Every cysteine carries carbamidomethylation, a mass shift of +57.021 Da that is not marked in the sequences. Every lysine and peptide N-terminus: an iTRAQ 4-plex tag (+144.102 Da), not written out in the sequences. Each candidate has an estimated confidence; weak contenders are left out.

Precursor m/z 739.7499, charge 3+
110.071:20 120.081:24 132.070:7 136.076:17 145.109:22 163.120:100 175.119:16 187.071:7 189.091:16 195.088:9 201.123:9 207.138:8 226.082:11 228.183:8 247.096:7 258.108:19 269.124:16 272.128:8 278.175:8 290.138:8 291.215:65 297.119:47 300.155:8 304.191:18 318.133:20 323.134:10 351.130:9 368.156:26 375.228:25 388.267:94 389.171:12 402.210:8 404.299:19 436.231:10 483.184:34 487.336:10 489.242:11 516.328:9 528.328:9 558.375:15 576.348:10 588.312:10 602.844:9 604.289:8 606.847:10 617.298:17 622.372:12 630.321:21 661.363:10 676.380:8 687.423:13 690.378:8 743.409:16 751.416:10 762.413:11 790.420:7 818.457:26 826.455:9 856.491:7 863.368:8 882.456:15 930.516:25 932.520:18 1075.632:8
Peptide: AALQNTTLQSLGLTGGSATIR
Assignment confidence: fairly confident, 90%
PTMs: only the fixed ones | Molecular formula: C91[13C]3H165N28[15N]O32 | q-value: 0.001 | Protein match: Tether containing UBX domain for GLUT4 (Aspscr1, Q8VBT9) | Protein positions: 149-169 | Protein's organism: Mus musculus | Precursor neutral mass: 2216.228 Da | Order taken from the database: A1-Q4, N5-L11, G12-L13, G15-I20
Assigned peaks: 175.119 is y1, 661.363 is y7, 762.413 is y8, 932.520 is y10, 528.328 is b4, 826.455 is b7-H2O, 145.109 is cleaved tag

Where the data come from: The biological material was derived from Mus musculus. The sample: material: sperm; itraq mix: Cmtm4 knockout and wild type. Protease used: trypsin. Mass spectrometer used: Q Exactive.